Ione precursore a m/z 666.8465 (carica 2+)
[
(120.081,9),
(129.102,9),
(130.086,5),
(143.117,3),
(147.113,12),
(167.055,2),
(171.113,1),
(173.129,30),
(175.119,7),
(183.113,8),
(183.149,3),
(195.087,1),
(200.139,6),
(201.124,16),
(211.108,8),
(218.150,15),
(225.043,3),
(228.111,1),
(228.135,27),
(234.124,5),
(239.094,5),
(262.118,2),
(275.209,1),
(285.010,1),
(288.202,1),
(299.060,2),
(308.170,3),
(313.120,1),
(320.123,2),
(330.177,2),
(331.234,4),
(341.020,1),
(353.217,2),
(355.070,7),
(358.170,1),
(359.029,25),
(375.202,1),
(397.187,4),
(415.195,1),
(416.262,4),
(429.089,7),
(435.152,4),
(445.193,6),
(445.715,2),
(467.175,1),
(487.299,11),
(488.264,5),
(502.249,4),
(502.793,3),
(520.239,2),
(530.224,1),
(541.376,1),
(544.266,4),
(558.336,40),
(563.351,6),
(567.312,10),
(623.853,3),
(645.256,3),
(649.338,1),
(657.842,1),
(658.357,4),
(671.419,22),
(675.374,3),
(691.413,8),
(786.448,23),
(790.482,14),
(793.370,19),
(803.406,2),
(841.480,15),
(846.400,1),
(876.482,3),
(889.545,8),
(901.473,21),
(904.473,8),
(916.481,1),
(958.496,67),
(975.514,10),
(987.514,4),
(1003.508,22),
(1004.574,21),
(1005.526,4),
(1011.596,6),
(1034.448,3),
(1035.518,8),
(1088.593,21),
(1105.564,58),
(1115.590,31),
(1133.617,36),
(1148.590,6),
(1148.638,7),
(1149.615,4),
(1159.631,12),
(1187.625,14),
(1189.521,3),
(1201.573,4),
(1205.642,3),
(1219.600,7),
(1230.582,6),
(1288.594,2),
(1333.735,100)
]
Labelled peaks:
  120.081 imm(F)
  175.119 y_1
  200.139 a_2
  211.108 b_2-17
  228.135 b_2
  288.202 y_2
  320.123 int(FGD)
  375.202 b_3
  415.195 b_4-17
  416.262 y_3
  435.152 int(FGDD)
  487.299 y_4
  530.224 b_5-17
  558.336 y_5
  645.256 b_6-17
  657.842 prec-18^2+
  671.419 y_6
  786.448 y_7
  846.400 b_8
  901.473 y_8
  958.496 y_9
  1105.564 y_10
  1219.600 y_11
Candidate: LNFGDDIAAQIR
Probability correct: 99%
Next best: nothing close
PTMs: none
Molecular formula: C58H93N17O19
Precursor mass error: -3.7 ppm
Matched intensity: 34%
Precursor neutral mass: 1331.678 Da

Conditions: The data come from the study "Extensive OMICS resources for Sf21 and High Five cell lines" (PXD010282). Species listed for the study: Spodoptera frugiperda and Trichoplusia ni. Conditions of this sample: strain: High Five; material: cells; extract: tryptic peptides, high pH reversed-phase prefractionated; method: MaxQuant Andromeda peak list, HCD FTMS. The digestion used trypsin. The software merged each recognised isotope cluster into one peak at charge 1.